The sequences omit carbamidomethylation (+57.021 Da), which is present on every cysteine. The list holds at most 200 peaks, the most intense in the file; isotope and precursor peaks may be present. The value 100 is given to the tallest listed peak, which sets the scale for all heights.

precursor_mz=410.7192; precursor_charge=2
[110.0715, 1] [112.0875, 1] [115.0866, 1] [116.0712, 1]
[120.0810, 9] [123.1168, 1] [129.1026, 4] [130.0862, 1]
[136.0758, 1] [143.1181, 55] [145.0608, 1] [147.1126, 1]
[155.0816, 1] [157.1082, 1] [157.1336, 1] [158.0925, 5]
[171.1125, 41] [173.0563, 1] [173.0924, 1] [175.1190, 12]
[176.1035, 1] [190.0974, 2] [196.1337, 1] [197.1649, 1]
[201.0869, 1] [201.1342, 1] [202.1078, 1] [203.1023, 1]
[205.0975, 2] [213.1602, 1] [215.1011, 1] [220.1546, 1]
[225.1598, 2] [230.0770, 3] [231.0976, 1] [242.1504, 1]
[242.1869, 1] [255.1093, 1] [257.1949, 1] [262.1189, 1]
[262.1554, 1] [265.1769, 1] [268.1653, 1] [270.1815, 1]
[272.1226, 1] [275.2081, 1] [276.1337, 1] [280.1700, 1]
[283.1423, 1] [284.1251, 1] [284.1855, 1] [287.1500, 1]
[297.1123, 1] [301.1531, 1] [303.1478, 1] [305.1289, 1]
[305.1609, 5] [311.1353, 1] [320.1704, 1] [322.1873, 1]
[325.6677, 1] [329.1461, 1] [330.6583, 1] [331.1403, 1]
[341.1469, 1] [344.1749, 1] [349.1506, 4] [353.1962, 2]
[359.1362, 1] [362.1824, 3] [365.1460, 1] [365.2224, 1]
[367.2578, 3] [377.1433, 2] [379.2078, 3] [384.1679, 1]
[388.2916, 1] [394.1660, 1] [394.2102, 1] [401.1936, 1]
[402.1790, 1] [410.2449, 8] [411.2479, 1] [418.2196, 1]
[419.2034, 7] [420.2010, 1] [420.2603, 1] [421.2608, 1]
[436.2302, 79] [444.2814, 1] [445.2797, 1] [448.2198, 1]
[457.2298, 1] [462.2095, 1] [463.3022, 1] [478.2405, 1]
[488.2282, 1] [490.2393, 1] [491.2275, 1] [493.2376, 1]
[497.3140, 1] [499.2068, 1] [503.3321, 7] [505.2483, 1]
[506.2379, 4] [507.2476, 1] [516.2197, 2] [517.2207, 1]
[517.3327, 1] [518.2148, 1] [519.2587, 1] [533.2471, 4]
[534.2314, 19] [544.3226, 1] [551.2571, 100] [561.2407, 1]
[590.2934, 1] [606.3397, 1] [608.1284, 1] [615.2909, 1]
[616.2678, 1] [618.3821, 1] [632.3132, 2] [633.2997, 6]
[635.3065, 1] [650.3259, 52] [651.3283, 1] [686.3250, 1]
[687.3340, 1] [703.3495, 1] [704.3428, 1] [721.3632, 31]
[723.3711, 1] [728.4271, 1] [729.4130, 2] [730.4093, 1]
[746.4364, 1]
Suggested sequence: VAVN[+0.9840]GGFR - high, 99%
Precursor mass error: -0.1 ppm
Matched intensity: 83%
Cleavages seen: 7 of 7
Source protein: Choice-of-anchor A domain-containing protein (ACA1_164810, L8GRM4)
Location: 315-322
Observed mass: 819.424 Da
Stretches of unproven order: none
Fragment annotation:
112.0875,immonium R-NH3
120.0810,immonium F
143.1181,a2+
145.0608,internal N[+0.9840]G-CO
157.1082,y1-H2O+
158.0925,y1-NH3+
171.1125,b2+
173.0563,internal N[+0.9840]G
175.1190,y1+
205.0975,internal GF
215.1011,internal VN[+0.9840]
230.0770,internal N[+0.9840]GG
242.1869,a3+
262.1189,internal GGF
270.1815,b3+
272.1226,internal VN[+0.9840]G
276.1337,y5++
305.1609,y2-NH3+
322.1873,y2+
325.6677,y6++
329.1461,internal VN[+0.9840]GG
362.1824,y3-NH3+
377.1433,internal N[+0.9840]GGF
379.2078,y3+
418.2196,y4-H2O+
419.2034,y4-NH3+
436.2302,y4+
534.2314,y5-NH3+
551.2571,y5+
633.2997,y6-NH3+
650.3259,y6+
651.3283,y6+ 13C
704.3428,y7-NH3+
721.3632,y7+

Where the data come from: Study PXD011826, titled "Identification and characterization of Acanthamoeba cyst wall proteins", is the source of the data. Biological source: Acanthamoeba castellanii str. Neff. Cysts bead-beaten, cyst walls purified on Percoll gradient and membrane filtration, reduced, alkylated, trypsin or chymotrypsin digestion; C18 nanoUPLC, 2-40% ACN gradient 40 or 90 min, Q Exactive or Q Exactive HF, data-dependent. The sample: strain: Neff; material: purified mature cyst walls. Proteolysis was carried out with trypsin.